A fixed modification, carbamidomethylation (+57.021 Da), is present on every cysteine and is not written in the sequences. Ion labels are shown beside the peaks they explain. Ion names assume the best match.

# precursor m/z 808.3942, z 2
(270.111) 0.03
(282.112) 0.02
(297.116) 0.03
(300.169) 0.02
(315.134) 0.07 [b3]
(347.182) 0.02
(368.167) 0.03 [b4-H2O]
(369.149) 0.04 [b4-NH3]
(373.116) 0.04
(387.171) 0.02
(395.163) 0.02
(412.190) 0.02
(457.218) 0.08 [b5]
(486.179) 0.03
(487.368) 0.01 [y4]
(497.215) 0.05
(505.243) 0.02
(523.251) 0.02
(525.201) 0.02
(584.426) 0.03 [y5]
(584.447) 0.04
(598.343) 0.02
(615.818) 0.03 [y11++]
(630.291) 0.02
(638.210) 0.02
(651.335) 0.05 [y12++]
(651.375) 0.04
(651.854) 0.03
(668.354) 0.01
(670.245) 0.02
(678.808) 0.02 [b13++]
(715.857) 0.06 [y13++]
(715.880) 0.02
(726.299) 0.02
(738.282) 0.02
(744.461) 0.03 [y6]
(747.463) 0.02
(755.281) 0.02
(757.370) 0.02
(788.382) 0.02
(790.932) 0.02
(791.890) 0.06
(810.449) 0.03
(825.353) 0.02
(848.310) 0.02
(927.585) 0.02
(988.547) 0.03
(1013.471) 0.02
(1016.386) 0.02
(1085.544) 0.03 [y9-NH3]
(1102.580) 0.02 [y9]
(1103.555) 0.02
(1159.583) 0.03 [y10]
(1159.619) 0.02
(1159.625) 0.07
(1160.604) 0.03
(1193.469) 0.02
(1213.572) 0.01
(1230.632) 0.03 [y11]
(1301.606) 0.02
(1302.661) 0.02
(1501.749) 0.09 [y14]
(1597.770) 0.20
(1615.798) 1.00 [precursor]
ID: NAEAAGNEDCPVKIK
Estimated confidence: firm, 99%
Close rivals: n/a
Modifications: only the fixed ones | Elemental formula: C66H110N20O25S | Calculated mass: 1614.7672 Da | Mass error: +4.1 ppm | Cleavages seen: 10 of 14 | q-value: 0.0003 | Measured neutral mass: 1614.774 Da | Stretches of unproven order: N7-D9, V12-K13, I14-K15

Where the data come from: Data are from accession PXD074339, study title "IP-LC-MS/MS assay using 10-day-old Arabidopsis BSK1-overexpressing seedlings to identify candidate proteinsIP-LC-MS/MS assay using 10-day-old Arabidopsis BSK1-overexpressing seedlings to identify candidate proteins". organism=Arabidopsis thaliana. Sample conditions: material: seedlings; time: 10 days; extract: anti-GFP immunoprecipitation. Digestion of the proteins employed trypsin. MS2 spectra: CID, acquired on timsTOF Pro.